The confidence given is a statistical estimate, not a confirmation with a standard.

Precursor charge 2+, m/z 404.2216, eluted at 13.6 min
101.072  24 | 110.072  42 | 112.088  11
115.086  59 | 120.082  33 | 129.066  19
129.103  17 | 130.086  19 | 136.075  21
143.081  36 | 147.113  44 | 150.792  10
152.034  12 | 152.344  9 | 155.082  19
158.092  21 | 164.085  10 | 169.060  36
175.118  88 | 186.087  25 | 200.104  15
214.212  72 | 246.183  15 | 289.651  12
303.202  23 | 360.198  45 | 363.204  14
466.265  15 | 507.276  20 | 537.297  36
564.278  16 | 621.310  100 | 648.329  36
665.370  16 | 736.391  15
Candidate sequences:
1) AAQAYGVK 99%
Elemental formula: C36H58N10O11
Calculated monoisotopic mass: 806.4287 Da
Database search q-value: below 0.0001
Measured neutral mass: 806.429 Da
Peaks accounted for: 147.113 is y(1), 246.183 is y(2), 303.202 is y(3), 466.265 is y(4), 537.297 is y(5), 665.370 is y(6), 736.391 is y(7), 143.081 is b(2), 129.103 is y(1)-18, 130.086 is y(1)-17, 648.329 is y(6)-17, 115.086 is a(2), 101.072 is immonium Q, 136.075 is immonium Y

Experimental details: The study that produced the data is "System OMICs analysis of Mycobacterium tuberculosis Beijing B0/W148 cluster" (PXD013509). Sampled organism(s): Mycobacterium tuberculosis. Sample details: material: cells; medium: Middlebrook 7H9 with OADC; extract: whole-cell lysate, in-gel trypsin digest. Proteolysis: trypsin. Instrument = Q Exactive.